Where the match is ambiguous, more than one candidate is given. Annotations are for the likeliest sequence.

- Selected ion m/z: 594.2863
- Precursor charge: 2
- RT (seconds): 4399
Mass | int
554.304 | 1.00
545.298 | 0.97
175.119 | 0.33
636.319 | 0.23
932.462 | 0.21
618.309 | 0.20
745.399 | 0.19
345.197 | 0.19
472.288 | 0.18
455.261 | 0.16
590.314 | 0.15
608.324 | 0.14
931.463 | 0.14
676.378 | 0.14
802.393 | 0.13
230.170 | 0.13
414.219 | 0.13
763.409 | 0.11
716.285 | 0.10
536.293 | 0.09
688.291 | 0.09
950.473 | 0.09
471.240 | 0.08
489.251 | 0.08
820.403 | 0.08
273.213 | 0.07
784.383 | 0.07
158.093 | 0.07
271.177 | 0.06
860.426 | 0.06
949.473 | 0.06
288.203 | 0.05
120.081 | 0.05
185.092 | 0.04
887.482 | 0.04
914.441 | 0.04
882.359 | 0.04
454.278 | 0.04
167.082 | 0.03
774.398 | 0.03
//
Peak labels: 175.119 y1, 288.203 y2, 472.288 y4, 676.378 y6, 345.197 b1, 716.285 b4, 158.093 y1-NH3, 271.177 y2-NH3, 454.278 y4-H2O, 455.261 y4-NH3, 745.399 y7-H3PO4, 414.219 b2-H3PO4, 471.240 b3-H3PO4, 618.309 b4-H3PO4, 802.393 b6-H3PO4, 882.359 b6-H2O, 688.291 a4, 545.298 p-H3PO4(2+), 167.082 PS-H2O internal, 185.092 PS internal, 120.081 F immonium, 230.170 intact tag
Best match: (tmt)-DS(ph)GFPSIR (confidence 0.99)
Modifications: a TMT 6/10/11-plex tag on the N-terminus and phosphorylation on S2 | Elemental formula: C46[13C]4H80N12[15N]O18P | Intensity explained: 56% | Cleavages seen: 5 of 7 | Protein: Inner membrane complex protein 1g, putative (PF3D7_0525800, Q8I3K7) | Precursor neutral mass: 1186.558 Da

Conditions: The specimen is from Plasmodium falciparum 3D7. Sample conditions: strain: 3D7 DiCre PP7-HA:loxP; material: schizonts (saponin-lysed parasite pellet); medium: RPMI 1640 with Albumax II in human erythrocytes; extract: SMOAC phosphopeptide enrichment, basic reversed-phase fractionation; tmt channels: vehicle (DMSO) vs rapamycin-induced PP7 disruption, 5 each; fraction: fraction 4. The sample was digested using trypsin. Instrument and fragmentation method: Orbitrap Eclipse, HCD.